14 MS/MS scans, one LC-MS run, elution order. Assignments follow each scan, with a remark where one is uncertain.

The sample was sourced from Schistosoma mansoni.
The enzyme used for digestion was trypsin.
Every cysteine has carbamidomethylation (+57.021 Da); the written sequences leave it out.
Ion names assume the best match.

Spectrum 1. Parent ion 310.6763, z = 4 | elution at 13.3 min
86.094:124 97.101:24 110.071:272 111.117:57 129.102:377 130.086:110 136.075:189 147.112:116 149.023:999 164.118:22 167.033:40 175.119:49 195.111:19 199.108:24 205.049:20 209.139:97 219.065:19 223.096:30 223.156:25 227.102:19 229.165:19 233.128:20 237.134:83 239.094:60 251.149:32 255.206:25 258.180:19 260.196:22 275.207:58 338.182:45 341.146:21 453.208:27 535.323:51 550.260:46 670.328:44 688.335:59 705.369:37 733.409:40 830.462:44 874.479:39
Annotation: 147.112: y1 | 275.207: y2 | 535.323: y4 | 237.134: b2 | 705.369: b6 | 129.102: y1-H2O | 130.086: y1-NH3 | 258.180: y2-NH3 | 688.335: b6-NH3 | 209.139: a2 | 341.146: int PEN | 110.071: immonium H | 136.075: immonium Y
Best candidate: HVKPENPYKK (confidence 90%)
Formula: C57H90N16O15; Cleavages seen: 4 of 9; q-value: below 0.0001; Protein's organism: Schistosoma mansoni

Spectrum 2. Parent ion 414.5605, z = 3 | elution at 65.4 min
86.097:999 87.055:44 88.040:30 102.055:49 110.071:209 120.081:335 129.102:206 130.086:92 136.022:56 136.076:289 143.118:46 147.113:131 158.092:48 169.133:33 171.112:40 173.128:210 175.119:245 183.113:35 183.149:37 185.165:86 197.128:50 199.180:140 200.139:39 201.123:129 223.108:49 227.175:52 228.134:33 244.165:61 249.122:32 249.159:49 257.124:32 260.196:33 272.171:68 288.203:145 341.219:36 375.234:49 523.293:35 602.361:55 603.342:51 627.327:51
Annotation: 175.119: y1 | 272.171: y2 | 158.092: y1-NH3 | 249.159: a2 | 249.122: int FT | 86.097: immonium L/I | 120.081: immonium F | 136.076: immonium Y
Best candidate: YLPFTYGKPR (confidence 40%)

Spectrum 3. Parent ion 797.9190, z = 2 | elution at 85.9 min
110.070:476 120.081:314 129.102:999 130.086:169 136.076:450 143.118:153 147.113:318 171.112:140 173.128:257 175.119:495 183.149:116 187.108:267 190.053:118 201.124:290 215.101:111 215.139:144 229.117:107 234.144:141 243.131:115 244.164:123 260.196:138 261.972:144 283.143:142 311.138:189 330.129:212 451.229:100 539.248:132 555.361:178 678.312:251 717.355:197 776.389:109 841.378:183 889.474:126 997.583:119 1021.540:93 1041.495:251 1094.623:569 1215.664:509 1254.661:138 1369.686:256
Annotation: 147.113: y1 | 234.144: y2 | 1021.540: y11 | 129.102: y1-H2O | 130.086: y1-NH3
Best candidate: KCVWSSSIAASLASK (confidence 60%)

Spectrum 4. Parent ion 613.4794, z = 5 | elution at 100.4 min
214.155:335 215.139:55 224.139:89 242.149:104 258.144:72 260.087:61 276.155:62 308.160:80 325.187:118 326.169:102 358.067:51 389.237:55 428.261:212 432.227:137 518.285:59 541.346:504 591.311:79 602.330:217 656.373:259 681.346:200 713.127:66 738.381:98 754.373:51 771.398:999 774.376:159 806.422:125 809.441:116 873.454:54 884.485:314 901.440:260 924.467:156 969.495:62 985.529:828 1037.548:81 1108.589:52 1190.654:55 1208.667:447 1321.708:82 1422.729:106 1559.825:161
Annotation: 276.155: y2 | 389.237: y3 | 518.285: y4 | 681.346: y5 | 809.441: y6 | 924.467: y7 | 1037.548: y8 | 1108.589: y9 | 1321.708: y12 | 1422.729: y13 | 1559.825: y14 | 258.144: y2-H2O | 771.398: y14-H2O^2
Best candidate: NADM[Oxidation]HEDM[Oxidation]QETAVHTAAAALDKYEIEK (confidence 90%)
Formula: C127H199N35O49S2; Cleavages seen: 11 of 26; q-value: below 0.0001; Protein's organism: Schistosoma mansoni

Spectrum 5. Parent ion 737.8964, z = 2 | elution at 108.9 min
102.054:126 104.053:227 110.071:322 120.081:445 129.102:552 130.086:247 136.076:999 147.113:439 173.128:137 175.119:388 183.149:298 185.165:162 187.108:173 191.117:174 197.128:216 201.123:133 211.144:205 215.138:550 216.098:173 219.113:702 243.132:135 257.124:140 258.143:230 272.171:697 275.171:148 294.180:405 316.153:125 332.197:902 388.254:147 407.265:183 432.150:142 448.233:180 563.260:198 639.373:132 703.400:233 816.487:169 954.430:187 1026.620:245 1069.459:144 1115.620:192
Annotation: 147.113: y1 | 275.171: y2 | 388.254: y3 | 703.400: y6 | 816.487: y7 | 1026.620: y9 | 129.102: y1-H2O | 130.086: y1-NH3 | 258.143: y2-NH3 | 432.150: b4-NH3 | 639.373: int PLLSEV | 102.054: immonium E | 136.076: immonium Y
Best candidate: YGNNPLLSEVIQK (confidence 99%)
Formula: C66H107N17O21; Cleavages seen: 6 of 12; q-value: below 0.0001

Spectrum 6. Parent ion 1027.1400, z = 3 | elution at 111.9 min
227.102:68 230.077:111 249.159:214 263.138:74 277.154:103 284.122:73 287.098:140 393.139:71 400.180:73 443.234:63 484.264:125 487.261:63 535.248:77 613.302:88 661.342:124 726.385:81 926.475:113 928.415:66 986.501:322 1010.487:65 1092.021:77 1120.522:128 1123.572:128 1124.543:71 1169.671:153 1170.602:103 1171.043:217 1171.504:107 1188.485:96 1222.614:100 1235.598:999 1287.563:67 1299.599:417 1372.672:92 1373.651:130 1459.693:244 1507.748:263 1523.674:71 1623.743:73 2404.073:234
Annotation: 484.264: y4 | 613.302: y5 | 726.385: y6 | 926.475: y8 | 1299.599: y11 | 1523.674: y13 | 2404.073: y21 | 277.154: b2 | 1235.598: y11-CH4SO | 1459.693: y13-CH4SO | 249.159: a2 | 284.122: int GPE | 287.098: int NDG | 393.139: int YND | 400.180: int NDGI
Best candidate: IYNDGITGPEGYLYSHPEM[Oxidation]AEIEATHR (confidence 90%)
Formula: C135H199N35O46S; Cleavages seen: 8 of 26; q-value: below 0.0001; Protein's organism: Schistosoma mansoni

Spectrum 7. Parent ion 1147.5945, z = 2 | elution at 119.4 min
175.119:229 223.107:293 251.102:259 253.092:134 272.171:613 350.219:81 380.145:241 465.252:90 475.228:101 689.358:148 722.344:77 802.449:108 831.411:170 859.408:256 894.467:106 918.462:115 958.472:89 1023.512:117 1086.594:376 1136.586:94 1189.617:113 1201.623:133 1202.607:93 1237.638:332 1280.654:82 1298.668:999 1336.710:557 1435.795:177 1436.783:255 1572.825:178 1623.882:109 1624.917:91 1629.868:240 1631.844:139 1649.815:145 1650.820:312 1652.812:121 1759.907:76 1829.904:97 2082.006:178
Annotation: 175.119: y1 | 894.467: y8 | 1023.512: y9 | 1136.586: y10 | 1237.638: y11 | 1336.710: y12 | 1435.795: y13 | 1572.825: y14 | 1629.868: y15 | 1829.904: y17 | 2082.006: y19 | 350.219: b3 | 465.252: b4 | 722.344: b7 | 859.408: b8 | 958.472: b9 | 831.411: a8
Best candidate: VLHDAEGHVVTLETVSGEVFR (confidence 99%)
Formula: C101H160N28O33; Cleavages seen: 12 of 20; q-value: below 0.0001; Protein's organism: Schistosoma mansoni

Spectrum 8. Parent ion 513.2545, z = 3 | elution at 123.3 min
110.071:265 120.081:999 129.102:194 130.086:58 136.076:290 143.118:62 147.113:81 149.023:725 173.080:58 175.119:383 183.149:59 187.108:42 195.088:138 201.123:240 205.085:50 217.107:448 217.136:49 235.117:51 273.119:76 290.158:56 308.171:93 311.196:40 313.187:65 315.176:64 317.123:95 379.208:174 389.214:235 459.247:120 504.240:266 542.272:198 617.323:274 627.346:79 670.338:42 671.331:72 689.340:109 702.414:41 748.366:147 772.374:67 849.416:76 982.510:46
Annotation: 175.119: y1 | 389.214: y3 | 504.240: y4 | 617.323: y5 | 748.366: y6 | 849.416: y7 | 195.088: b2 | 308.171: b3 | 379.208: b4 | 542.272: b5 | 689.340: b6 | 273.119: y2-NH3 | 290.158: b3-H2O | 671.331: b6-H2O | 772.374: b7-H2O | 110.071: immonium H | 120.081: immonium F | 136.076: immonium Y
Best candidate: HGIAYFTMLDVDR (confidence 99%)
Formula: C69H104N18O20S; Cleavages seen: 10 of 12; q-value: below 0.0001

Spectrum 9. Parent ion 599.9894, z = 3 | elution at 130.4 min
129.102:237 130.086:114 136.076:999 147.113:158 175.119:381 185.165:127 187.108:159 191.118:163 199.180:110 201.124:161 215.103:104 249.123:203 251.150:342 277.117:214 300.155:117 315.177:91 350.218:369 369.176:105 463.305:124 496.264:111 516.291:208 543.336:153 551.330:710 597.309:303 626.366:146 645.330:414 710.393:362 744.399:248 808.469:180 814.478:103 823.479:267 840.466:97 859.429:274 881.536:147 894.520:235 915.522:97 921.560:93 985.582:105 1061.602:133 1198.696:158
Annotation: 175.119: y1 | 516.291: y4 | 645.330: y5 | 744.399: y6 | 859.429: y7 | 251.150: b2 | 350.218: b3 | 463.305: b4 | 626.366: b5 | 840.466: b7 | 187.108: int VD-CO | 215.103: int VD | 136.076: immonium Y
Best candidate: LHVIYVDVDVENNLR (confidence 99%)
Formula: C80H128N22O25; Cleavages seen: 10 of 14; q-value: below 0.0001

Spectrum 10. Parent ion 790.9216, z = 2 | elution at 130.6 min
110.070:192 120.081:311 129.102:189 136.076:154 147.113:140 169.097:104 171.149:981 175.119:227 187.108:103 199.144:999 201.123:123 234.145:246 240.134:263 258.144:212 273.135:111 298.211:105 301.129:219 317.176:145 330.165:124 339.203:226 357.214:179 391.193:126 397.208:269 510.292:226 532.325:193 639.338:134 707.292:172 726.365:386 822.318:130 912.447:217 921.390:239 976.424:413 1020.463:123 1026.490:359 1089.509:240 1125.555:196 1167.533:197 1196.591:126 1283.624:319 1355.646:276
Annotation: 147.113: y1 | 234.145: y2 | 397.208: y3 | 510.292: y4 | 639.338: y5 | 726.365: y6 | 912.447: y7 | 1026.490: y8 | 1125.555: y9 | 1196.591: y10 | 1283.624: y11 | 199.144: b2 | 298.211: b3 | 129.102: y1-H2O | 171.149: a2 | 169.097: int VS-H2O | 187.108: int VS | 240.134: int VSA-H2O | 258.144: int VSA | 273.135: int NW-CO | 301.129: int NW | 330.165: int SEL | 357.214: int VVSA | 136.076: immonium Y
Best candidate: VVVSAVNWSELYSK (confidence 99%)
Formula: C73H113N17O22; Cleavages seen: 12 of 13; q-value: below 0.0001; Protein's organism: Schistosoma mansoni

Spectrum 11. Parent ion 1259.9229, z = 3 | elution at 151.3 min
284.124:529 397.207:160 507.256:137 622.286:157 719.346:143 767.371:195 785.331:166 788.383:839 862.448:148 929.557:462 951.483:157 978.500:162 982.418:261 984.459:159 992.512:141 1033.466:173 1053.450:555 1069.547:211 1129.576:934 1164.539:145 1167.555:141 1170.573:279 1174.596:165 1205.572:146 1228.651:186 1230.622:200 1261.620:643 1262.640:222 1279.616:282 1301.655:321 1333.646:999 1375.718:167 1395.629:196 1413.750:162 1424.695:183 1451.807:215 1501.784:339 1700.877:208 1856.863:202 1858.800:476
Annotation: 507.256: y4 | 622.286: y5 | 982.418: y9 | 1053.450: y10 | 1279.616: y12 | 284.124: b3 | 397.207: b4 | 862.448: b9 | 1261.620: y12-H2O
Best candidate: DAPLVAGHTGSVLDIQWCPHNDDLIASGSEDCTVK (confidence 60%)

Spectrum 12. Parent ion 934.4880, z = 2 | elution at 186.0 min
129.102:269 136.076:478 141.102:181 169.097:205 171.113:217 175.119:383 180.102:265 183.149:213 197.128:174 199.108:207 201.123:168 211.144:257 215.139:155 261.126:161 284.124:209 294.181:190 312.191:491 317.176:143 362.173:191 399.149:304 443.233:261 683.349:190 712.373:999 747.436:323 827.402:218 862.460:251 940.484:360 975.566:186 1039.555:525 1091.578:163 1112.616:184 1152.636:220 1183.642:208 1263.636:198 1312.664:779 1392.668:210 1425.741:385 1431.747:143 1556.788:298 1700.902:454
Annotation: 175.119: y1 | 712.373: y6 | 827.402: y7 | 940.484: y8 | 1039.555: y9 | 1152.636: y10 | 1312.664: y11 | 1425.741: y12 | 1556.788: y13 | 199.108: b2 | 312.191: b3 | 443.233: b4 | 294.181: b3-H2O | 171.113: a2 | 183.149: int PL-CO | 211.144: int PL
Best candidate: TPLMLCIVLDHLESAR (confidence 99%)
Formula: C81H138N22O24S2; Cleavages seen: 10 of 15; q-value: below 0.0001; Protein's organism: Schistosoma mansoni

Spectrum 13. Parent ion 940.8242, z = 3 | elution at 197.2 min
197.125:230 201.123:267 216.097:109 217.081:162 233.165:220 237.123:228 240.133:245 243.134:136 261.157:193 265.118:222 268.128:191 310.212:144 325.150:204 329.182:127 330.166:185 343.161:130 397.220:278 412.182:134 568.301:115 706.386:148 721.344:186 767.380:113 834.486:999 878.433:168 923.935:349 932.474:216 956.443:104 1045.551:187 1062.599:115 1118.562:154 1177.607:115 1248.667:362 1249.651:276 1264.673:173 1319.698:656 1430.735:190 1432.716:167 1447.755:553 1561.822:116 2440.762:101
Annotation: 834.486: y7 | 1062.599: y9 | 1177.607: y10 | 1248.667: y11 | 1319.698: y12 | 1447.755: y13 | 343.161: b4 | 1045.551: b10 | 932.474: y8-NH3 | 1430.735: y13-NH3 | 268.128: b3-H2O | 325.150: b4-H2O | 201.123: int IS | 216.097: int NT | 217.081: int SE | 243.134: int EL | 329.182: int NTI | 330.166: int ISE
Best candidate: EGVGISELLFNTIQAADIDTRPGLYK (confidence 90%)
Formula: C126H202N32O41; Cleavages seen: 8 of 25; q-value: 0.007

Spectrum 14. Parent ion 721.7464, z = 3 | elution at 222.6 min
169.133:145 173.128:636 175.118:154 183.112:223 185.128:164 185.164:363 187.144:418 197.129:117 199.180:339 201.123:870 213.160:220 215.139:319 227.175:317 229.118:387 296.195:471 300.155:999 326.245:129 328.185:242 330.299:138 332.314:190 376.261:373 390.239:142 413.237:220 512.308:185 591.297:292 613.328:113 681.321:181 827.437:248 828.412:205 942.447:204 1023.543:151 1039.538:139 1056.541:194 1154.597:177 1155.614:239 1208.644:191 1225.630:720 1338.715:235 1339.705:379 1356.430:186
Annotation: 591.297: y5 | 827.437: y7 | 942.447: y8 | 1154.597: y10 | 1225.630: y11 | 613.328: y11^2 | 1338.715: y12 | 201.123: b2 | 183.112: b2-H2O | 296.195: b3-H2O | 173.128: a2 | 300.155: int LAD | 326.245: int LVL | 328.185: int DLV | 413.237: int LADL
Best candidate: VTLADLVLIAVIDHVTDLDK (confidence 90%)
Formula: C98H167N23O31; Cleavages seen: 7 of 19; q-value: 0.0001